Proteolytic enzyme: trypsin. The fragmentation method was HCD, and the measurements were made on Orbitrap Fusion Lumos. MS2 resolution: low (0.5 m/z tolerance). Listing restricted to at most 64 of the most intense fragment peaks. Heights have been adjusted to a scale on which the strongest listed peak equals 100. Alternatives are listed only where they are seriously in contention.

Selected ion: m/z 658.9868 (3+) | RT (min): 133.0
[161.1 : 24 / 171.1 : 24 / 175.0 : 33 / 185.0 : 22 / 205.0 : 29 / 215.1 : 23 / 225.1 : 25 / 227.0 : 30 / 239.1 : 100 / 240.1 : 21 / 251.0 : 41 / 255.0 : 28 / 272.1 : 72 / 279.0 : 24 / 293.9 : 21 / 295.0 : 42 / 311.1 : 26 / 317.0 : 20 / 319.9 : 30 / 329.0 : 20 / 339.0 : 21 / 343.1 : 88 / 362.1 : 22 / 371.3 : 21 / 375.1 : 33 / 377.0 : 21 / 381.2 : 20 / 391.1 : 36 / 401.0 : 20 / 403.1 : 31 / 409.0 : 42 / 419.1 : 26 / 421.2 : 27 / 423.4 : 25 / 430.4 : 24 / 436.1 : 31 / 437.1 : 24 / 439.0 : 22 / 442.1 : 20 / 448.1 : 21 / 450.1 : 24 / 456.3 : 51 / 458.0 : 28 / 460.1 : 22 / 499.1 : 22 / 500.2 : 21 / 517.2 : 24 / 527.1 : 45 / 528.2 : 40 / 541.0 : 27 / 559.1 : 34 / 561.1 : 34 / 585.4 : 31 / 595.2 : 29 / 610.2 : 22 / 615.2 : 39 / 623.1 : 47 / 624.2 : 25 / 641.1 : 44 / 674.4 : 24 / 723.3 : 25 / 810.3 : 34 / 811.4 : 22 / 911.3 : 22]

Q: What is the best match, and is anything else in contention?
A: M[Oxidation]GDFGVVDYTSLM[Oxidation]ALAPR
Probability: 0.99

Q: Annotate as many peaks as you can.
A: 175.0 [y1] | 205.0 [b2] | 272.1 [y2] | 319.9 [b3] | 343.1 [y3] | 456.3 [y4] | 527.1 [y5] | 623.1 [b6] | 624.2 [b6 isotope] | 674.4 [y6]

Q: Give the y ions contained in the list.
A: y1, y2, y3, y4, y5 and y6.

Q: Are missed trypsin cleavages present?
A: The peptide contains none.